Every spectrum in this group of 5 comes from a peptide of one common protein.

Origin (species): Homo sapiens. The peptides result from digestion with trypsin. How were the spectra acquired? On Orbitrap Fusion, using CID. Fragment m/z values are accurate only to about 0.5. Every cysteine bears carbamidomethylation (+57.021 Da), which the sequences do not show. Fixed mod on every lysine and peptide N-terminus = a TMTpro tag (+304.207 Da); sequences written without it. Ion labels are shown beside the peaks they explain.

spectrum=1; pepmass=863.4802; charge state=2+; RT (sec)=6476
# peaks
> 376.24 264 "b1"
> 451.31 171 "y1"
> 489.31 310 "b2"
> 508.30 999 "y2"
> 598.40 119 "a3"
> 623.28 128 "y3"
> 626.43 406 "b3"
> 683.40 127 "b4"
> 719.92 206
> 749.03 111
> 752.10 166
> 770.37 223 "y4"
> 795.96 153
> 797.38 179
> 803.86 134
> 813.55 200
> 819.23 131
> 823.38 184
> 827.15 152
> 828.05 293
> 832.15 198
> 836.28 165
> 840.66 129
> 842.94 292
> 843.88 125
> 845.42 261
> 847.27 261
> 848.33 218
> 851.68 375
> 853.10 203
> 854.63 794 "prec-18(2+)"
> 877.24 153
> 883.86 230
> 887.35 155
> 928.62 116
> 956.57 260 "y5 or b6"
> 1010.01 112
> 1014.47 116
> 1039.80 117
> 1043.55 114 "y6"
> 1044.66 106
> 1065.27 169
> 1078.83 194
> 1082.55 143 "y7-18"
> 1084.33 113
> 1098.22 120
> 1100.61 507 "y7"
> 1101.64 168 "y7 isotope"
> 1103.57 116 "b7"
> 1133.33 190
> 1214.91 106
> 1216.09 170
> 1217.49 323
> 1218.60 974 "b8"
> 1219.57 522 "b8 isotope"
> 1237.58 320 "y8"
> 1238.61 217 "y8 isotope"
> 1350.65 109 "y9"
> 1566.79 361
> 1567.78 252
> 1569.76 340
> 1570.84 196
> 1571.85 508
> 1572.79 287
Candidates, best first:
1. ALHGSWFDGK: 0.99

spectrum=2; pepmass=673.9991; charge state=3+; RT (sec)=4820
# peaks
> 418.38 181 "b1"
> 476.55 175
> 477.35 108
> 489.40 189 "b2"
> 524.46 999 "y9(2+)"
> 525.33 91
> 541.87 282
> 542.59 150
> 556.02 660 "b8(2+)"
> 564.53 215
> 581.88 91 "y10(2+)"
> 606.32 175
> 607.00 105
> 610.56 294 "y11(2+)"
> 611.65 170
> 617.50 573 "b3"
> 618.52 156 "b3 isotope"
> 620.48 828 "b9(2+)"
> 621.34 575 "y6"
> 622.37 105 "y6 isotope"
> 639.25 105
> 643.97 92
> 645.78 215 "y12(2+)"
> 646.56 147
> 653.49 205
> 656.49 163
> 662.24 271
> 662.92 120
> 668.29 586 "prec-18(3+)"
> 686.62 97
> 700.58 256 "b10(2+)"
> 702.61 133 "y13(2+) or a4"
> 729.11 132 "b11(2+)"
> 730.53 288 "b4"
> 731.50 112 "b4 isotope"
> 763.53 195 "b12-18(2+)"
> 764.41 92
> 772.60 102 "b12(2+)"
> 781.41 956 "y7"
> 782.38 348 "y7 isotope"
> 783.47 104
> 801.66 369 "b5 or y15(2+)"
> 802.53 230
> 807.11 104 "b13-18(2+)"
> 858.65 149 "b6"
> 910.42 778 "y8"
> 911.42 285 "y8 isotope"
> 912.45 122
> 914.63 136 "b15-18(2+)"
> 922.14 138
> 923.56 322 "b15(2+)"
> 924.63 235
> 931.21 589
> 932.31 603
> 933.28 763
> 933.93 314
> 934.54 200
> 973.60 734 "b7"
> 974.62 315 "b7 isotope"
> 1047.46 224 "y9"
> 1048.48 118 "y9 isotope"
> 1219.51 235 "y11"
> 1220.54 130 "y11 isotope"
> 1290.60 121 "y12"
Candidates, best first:
1. LAQLAGDHECGSSSQR: 0.99

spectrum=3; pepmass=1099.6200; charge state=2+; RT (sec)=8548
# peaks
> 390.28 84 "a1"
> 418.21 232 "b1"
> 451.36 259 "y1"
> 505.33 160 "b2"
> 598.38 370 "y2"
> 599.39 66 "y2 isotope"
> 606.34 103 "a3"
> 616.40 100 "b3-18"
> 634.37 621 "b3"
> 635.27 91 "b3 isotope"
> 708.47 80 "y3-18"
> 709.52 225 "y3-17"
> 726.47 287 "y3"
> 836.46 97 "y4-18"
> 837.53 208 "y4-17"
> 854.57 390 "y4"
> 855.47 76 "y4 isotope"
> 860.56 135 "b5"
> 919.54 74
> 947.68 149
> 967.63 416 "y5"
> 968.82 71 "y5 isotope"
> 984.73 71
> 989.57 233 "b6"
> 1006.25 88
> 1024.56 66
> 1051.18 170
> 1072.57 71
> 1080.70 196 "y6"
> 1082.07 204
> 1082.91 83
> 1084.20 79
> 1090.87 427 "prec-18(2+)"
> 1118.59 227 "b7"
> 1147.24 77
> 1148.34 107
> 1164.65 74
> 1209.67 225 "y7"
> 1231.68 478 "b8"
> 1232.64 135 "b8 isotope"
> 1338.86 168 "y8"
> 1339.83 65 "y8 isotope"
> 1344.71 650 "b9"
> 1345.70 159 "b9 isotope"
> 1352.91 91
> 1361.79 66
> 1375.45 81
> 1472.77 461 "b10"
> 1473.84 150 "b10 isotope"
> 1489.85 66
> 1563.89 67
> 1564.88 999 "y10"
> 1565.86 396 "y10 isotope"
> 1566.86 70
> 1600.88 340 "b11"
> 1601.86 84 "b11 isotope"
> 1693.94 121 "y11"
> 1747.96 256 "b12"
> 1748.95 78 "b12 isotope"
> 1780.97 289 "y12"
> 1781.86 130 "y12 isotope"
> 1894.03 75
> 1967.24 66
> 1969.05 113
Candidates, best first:
1. LSEPEEELLQQFK: 0.99

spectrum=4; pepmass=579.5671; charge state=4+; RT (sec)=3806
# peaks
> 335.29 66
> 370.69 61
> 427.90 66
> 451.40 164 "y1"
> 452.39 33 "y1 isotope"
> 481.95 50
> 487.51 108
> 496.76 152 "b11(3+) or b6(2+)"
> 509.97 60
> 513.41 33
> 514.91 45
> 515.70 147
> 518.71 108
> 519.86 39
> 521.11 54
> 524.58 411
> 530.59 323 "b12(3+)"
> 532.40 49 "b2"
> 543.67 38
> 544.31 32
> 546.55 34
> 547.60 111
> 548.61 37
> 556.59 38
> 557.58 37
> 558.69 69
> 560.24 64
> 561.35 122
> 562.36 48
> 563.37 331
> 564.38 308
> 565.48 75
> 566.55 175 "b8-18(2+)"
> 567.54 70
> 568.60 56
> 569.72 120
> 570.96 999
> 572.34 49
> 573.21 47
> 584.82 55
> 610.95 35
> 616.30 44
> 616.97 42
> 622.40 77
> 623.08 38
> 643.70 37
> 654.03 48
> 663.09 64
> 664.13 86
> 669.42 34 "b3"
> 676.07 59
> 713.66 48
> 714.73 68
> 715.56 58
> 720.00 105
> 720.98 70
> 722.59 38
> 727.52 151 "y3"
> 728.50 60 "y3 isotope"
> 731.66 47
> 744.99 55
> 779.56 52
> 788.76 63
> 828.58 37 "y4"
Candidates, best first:
1. INHANHTGSNHTYLK: 0.99

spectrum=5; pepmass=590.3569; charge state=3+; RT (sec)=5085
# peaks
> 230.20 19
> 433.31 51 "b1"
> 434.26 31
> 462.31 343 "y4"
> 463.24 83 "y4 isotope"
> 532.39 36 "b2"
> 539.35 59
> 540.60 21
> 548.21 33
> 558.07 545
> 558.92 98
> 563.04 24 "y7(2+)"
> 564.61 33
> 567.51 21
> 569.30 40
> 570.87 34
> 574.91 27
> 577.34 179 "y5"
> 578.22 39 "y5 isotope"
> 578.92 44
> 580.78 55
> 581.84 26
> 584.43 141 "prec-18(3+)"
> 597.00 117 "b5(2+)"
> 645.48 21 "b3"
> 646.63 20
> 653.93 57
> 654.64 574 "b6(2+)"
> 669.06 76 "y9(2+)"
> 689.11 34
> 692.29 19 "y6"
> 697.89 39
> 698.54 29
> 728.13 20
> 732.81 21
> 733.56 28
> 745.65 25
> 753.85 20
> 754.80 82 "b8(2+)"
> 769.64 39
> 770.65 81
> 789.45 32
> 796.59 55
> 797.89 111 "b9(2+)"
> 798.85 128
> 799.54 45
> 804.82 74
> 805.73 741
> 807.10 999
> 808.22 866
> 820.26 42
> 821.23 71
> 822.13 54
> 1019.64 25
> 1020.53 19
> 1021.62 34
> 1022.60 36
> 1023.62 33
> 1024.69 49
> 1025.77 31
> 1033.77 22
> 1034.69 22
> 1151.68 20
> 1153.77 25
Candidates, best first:
1. QVLKDDSLSR: 0.99

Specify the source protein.
Inner nuclear membrane protein Man1 (LEMD3, Q9Y2U8).

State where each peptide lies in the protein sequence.
QVLKDDSLSR (274-283), INHANHTGSNHTYLK (424-438), LSEPEEELLQQFK (446-458), LAQLAGDHECGSSSQR (538-553), ALHGSWFDGK (850-859).

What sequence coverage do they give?
The covered part amounts to 64 of 911 residues (7%).